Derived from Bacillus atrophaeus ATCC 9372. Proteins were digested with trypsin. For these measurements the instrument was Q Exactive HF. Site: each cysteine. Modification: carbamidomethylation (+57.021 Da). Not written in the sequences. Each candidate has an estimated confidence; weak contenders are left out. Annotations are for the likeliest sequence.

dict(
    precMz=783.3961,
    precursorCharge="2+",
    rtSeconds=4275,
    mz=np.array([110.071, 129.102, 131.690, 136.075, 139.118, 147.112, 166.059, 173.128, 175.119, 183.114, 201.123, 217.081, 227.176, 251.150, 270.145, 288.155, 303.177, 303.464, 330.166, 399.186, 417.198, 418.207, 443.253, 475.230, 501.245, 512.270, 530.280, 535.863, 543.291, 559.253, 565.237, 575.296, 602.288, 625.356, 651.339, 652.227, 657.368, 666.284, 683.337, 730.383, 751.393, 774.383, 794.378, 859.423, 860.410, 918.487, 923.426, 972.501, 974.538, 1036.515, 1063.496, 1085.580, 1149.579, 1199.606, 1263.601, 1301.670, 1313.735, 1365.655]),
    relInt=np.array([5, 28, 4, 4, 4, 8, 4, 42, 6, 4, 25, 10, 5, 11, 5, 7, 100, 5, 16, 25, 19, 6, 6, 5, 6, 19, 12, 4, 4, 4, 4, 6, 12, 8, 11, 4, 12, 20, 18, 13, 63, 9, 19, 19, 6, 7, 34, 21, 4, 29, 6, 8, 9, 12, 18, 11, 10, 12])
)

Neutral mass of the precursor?
1564.778 Da. Working: subtract the proton mass 1.00728 from the m/z, then multiply by 2.

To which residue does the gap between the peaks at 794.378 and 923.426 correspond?
With a residue mass of 129.043, glutamate (E) matches the gap of 129.048.

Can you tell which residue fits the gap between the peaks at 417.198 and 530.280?
The residue mass of leucine or isoleucine (L/I) is 113.084, which matches the gap of 113.082.

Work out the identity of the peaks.
* 173.128 = a2
* 175.119 = y1
* 183.114 = b2-H2O
* 201.123 = b2
* 217.081 = int SE
* 227.176 = int LL
* 270.145 = b3-H2O
* 288.155 = b3
* 303.177 = y2
* 330.166 = int ISE
* 399.186 = b4-H2O
* 417.198 = b4
* 418.207 = y3
* 512.270 = b5-H2O
* 530.280 = b5
* 565.237 = y4
* 575.296 = y9 2+
* 602.288 = y5-CH4SO
* 625.356 = b6-H2O
* 651.339 = y11-CH4SO 2+
* 666.284 = y5
* 683.337 = y11 2+
* 730.383 = y6-CH4SO
* 751.393 = precursor-CH4SO 2+
* 774.383 = precursor-H2O 2+
* 794.378 = y6
* 859.423 = y7-CH4SO
* 923.426 = y7
* 1036.515 = y8
* 1149.579 = y9
* 1199.606 = b11-CH4SO
* 1263.601 = b11
* 1301.670 = y11-CH4SO
* 1365.655 = y11

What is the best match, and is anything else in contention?
SISELLEKTM(ox)DQR
Conf.: 0.99

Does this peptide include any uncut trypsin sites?
Missed cleavage count: 1; located after K8.